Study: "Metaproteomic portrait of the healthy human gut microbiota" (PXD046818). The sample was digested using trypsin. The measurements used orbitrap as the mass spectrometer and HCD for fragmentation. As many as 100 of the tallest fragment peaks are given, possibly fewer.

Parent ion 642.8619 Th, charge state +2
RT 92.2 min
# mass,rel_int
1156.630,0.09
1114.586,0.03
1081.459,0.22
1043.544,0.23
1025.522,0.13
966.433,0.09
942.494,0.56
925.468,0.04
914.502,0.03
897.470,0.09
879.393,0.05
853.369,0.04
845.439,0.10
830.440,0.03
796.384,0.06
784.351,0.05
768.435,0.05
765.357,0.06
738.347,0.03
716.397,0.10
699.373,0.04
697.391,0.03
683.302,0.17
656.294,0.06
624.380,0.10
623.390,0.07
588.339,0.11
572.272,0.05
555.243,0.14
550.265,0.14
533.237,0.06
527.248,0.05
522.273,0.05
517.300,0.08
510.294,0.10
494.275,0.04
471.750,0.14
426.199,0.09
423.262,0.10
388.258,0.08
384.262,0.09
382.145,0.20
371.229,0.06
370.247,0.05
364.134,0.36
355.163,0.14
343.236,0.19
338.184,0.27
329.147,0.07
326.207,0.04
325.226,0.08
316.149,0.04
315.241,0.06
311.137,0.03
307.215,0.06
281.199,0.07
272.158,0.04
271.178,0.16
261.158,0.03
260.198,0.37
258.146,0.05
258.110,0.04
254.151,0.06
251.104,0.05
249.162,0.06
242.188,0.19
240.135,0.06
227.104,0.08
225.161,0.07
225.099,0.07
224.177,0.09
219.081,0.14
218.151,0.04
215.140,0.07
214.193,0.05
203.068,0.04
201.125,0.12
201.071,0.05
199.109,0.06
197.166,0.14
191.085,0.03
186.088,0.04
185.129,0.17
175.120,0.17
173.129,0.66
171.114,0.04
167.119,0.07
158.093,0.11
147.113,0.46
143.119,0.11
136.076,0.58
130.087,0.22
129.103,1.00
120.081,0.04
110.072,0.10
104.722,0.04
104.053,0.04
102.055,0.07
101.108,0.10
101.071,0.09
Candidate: KLTPEQAEQIK - 99%
Calculated mass: 1283.7085 Da | Backbone bonds with an ion: 10 of 10 | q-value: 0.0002
Peak labels: 101.071: immonium Q, 101.108: a1, 102.055: immonium E, 129.103: y1-H2O, 130.087: y1-NH3, 147.113: y1, 214.193: a2, 224.177: b2-H2O, 225.161: b2-NH3, 242.188: b2, 260.198: y2, 311.137: int EQA-H2O, 315.241: a3, 325.226: b3-H2O, 326.207: b3-NH3, 329.147: int EQA, 343.236: b3, 355.163: int PEQ, 370.247: y3-H2O, 371.229: y3-NH3, 388.258: y3, 423.262: b4-NH3, 426.199: int PEQA, 471.750: y8++, 517.300: y4, 522.273: y9++, 555.243: int PEQAE, 588.339: y5, 683.302: int PEQAEQ, 697.391: b6, 699.373: y6-NH3, 716.397: y6, 768.435: b7, 845.439: y7, 897.470: b8, 925.468: y8-NH3, 942.494: y8, 1025.522: b9, 1043.544: y9, 1156.630: y10